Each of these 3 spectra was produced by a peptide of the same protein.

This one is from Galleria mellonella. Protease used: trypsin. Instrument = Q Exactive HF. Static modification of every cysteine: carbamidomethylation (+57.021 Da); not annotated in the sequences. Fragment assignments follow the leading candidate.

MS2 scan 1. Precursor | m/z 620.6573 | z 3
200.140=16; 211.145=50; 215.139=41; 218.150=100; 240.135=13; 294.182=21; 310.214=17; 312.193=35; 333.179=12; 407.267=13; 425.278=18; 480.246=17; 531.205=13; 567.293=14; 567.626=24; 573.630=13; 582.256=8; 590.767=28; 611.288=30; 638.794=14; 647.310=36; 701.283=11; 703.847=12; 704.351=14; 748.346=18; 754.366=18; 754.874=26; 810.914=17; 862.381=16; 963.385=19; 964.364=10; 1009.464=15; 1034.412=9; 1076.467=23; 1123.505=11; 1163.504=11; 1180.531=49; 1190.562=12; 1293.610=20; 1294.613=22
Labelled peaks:
y2 218.150
y3 333.179
y4 480.246
y5 611.288
y6 748.346
y7 862.381
y8 1009.464
y9 1123.505
y10 1180.531
y10++ 590.767
y11 1293.610
y11++ 647.310
y12++ 703.847
y13++ 754.366
y14++ 810.914
b3 240.135
y2-H2O 200.140
y10-NH3 1163.504
y10-NH3++ 582.256
y11-NH3++ 638.794
internal-PL 211.145
internal-LT 215.139
internal-PLT-H2O 294.182
internal-PLT 312.193
internal-PLTL 425.278
internal-HMFD 531.205
y12++ iso1 704.351
y13++ iso1 754.874
y11 iso1 1294.613
Proposed sequence: AAPLTLLGNFNHMFDAK
P(correct): 99%

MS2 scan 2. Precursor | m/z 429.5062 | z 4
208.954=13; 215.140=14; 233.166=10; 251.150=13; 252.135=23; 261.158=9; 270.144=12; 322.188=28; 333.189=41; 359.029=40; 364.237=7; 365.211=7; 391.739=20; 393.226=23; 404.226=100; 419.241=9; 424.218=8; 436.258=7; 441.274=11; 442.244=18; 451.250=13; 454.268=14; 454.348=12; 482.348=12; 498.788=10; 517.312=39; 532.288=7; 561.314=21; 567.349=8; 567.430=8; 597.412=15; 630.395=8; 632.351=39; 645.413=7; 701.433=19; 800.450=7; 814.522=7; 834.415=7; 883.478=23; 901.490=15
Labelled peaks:
y3 333.189
y4 404.226
y5 517.312
y6 630.395
y7 701.433
y8 814.522
b3 322.188
b4 393.226
b6 561.314
b7 632.351
b8++ 365.211
b9 800.450
b10 901.490
b10++ 451.250
b10-H2O 883.478
b10-H2O++ 442.244
b11-H2O++ 498.788
internal-TL 215.140
internal-LH 251.150
internal-PAT-H2O 252.135
internal-PAT 270.144
internal-LHAP 419.241
internal-PATLA 454.268
internal-PATLAL 567.349
Proposed sequence: ALHAPAAPATLALLAGTR
P(correct): 99%

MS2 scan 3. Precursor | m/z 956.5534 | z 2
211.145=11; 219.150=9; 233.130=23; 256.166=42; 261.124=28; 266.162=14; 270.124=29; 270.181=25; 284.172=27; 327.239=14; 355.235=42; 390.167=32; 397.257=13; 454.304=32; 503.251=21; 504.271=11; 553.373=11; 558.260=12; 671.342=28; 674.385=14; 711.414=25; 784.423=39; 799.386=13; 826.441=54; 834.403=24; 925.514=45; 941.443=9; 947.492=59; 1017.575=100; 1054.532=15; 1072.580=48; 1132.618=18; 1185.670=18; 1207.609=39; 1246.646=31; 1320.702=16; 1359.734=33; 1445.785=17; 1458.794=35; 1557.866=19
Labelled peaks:
y6 674.385
y9 1017.575
y11 1246.646
y12 1359.734
y13 1458.794
y14 1557.866
b3 256.166
b4 355.235
b5 454.304
b6 553.373
a4 327.239
internal-AVV 270.181
Proposed sequence: ALAVVVLNDPFVAVSEIR
P(correct): 99%

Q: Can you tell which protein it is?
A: Uncharacterized protein LOC113509838 (LOC113509838, A0A6J1W8G3).

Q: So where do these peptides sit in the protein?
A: AAPLTLLGNFNHMFDAK (169-185), ALHAPAAPATLALLAGTR (267-284), ALAVVVLNDPFVAVSEIR (324-341).

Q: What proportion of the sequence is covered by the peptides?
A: Sequence coverage is 13% (53 of 409 residues).